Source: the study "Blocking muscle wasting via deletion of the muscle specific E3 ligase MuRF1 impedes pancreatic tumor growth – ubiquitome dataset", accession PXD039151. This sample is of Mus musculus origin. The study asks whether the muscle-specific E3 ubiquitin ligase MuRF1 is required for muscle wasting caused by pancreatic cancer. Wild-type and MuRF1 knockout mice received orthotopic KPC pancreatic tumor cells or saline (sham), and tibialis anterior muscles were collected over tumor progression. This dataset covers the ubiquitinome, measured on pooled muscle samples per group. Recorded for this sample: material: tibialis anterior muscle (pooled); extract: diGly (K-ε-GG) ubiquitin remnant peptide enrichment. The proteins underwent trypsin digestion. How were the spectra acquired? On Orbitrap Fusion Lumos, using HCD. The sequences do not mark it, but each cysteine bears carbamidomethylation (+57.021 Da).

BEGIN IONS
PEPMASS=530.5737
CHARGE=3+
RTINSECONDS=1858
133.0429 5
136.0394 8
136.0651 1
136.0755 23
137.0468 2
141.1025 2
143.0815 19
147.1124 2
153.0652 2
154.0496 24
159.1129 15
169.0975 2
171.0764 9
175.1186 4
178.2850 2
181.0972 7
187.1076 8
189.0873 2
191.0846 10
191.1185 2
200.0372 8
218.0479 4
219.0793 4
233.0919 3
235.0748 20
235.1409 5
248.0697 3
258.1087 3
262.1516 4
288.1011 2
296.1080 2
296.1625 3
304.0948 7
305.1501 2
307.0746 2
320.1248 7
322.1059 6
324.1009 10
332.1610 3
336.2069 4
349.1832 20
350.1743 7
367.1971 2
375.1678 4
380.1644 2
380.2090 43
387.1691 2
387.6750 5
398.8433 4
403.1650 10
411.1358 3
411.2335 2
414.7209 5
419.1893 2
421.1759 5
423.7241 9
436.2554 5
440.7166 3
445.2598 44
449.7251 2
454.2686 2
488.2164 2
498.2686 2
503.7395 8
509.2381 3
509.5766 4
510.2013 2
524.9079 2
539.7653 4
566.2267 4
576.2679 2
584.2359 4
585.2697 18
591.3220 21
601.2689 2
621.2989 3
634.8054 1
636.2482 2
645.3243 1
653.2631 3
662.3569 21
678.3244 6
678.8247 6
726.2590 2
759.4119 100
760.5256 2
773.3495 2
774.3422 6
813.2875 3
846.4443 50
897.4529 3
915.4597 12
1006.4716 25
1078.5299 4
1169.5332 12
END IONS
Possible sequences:
1) SM[Oxidation]SVYCSPAK[GG]SSR | 0.99
Mods: oxidation on M2 and a diglycine remnant of ubiquitin on K10; Calculated monoisotopic mass: 1588.6974 Da; Share of listed intensity explained: 67%; Bond coverage: 11 of 12; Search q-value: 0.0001; Taxon: Mus musculus; Observed mass: 1588.699 Da
Peak annotations: {"133.0429": "imm. C(cam)", "136.0755": "imm. Y", "141.1025": "internal-PA-CO", "159.1129": "internal-SV-CO", "169.0975": "internal-PA", "171.0764": "b(2)-CH4SO", "175.1186": "y(1)", "187.1076": "internal-SV", "235.0748": "b(2)", "248.0697": "internal-CS", "258.1087": "b(3)-CH4SO", "262.1516": "y(2)", "296.1080": "internal-YC-CO", "296.1625": "y(4)++", "304.0948": "b(3)-H2O", "322.1059": "b(3)", "324.1009": "internal-YC", "332.1610": "y(3)-NH3", "349.1832": "y(3)", "380.2090": "y(6)++", "403.1650": "b(4)-H2O", "411.1358": "internal-YCS", "411.2335": "internal-PAK[GG]", "414.7209": "y(7)-H2O++", "421.1759": "b(4)", "423.7241": "y(7)++", "498.2686": "internal-SPAK[GG]", "503.7395": "y(8)++", "509.2381": "precursor-CH4SO+++", "509.5766": "precursor-CH4SO+++ iso1", "510.2013": "internal-SVYC", "566.2267": "b(5)-H2O", "576.2679": "y(9)-H2O++", "584.2359": "b(5)", "585.2697": "y(9)++", "591.3220": "y(4)", "634.8054": "y(10)++", "645.3243": "y(5)-NH3", "662.3569": "y(5)", "678.3244": "y(11)++", "678.8247": "y(11)++ iso1", "726.2590": "b(6)-H2O", "759.4119": "y(6)", "813.2875": "b(7)-H2O", "846.4443": "y(7)", "1006.4716": "y(8)", "1169.5332": "y(9)"}